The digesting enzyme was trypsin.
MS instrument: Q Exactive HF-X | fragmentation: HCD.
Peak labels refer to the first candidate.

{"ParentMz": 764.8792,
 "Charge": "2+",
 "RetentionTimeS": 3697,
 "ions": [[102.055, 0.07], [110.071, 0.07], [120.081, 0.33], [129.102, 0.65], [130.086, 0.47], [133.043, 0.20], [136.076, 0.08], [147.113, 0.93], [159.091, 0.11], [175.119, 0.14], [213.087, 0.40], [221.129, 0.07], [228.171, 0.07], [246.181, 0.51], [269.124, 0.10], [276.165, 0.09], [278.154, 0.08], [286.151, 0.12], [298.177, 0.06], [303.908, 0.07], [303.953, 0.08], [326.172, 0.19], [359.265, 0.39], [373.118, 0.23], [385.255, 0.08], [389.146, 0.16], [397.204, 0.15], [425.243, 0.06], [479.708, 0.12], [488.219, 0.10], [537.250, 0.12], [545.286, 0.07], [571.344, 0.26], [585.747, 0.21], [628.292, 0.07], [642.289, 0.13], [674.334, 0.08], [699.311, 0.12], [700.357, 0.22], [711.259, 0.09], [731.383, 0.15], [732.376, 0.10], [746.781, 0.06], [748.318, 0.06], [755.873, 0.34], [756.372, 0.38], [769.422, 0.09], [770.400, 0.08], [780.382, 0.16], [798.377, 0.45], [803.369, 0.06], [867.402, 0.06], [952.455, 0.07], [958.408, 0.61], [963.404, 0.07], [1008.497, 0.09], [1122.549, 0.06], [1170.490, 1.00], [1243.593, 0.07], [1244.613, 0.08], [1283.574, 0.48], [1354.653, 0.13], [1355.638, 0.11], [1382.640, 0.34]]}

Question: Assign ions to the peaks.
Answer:
102.06 a1
129.10 y1-H2O
130.09 y1-NH3
133.04 imm(C(cam))
136.08 imm(Y)
147.11 y1
213.09 PD internal
228.17 y2-H2O
246.18 y2
269.12 b2-NH3
286.15 b2
326.17 PDL internal
359.27 y3
373.12 C[Carbamidomethyl]PD internal
425.24 PDLV internal
479.71 b7 2+
571.34 y5
585.75 b9 2+
642.29 b10 2+
699.31 b5
700.36 y11 2+
731.38 y6
755.87 parent-H2O 2+
756.37 parent-H2O 2+ 13C
798.38 b6
958.41 b7
1170.49 b9
1243.59 y10
1283.57 b10
1354.65 a11
1382.64 b11

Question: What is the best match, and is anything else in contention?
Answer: ERYSYVC[Carbamidomethyl]PDLVK
Conf.: firm
Alternatives: none